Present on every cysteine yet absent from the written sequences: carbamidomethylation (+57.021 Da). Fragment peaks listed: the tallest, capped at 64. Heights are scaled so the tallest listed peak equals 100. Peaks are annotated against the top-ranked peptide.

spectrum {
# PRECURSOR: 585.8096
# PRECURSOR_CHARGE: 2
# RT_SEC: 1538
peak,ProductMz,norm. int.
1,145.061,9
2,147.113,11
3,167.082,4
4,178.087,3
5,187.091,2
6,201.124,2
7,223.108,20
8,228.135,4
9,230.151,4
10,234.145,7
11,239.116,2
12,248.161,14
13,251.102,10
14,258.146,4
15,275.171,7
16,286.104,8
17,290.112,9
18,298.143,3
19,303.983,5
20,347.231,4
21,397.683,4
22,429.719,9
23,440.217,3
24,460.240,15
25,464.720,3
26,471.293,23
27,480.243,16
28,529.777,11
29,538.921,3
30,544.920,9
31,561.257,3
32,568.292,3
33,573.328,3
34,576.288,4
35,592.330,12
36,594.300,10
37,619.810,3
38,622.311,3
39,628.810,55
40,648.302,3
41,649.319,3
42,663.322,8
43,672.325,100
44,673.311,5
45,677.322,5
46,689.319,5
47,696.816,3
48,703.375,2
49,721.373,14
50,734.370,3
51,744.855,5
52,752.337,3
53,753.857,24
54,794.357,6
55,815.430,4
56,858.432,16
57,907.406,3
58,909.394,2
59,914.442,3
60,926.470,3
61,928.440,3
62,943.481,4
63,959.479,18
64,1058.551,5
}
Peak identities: y1+ +K at 147.113, y2+ +S at 234.145, y4+ +PE at 460.240, y5+ +L at 573.328, y7+ +NQ at 815.430, y8+ +Q at 943.481, b2+ +LN at 228.135, y8-NH3+ at 926.470
Call: LNQNQLPESK
Probability correct: 90%
Also possible: n/a
Elemental formula: C49H83N15O18
Precursor error: +0.5 ppm
Share of listed intensity explained: 9%
Bond coverage: 6 of 9
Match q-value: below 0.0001
Source protein: 28S rRNA (uridine-N(3))-methyltransferase (SPOUT1, F1MXD0)
Protein's organism: Bos taurus
Observed mass: 1169.605 Da

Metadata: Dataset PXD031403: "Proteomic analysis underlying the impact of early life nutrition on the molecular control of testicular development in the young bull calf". The sample was prepared from Bos taurus. Sample conditions: material: testes parenchyma. Cleavage enzyme: trypsin. Instrument used: Q Exactive. Fragmentation used: HCD.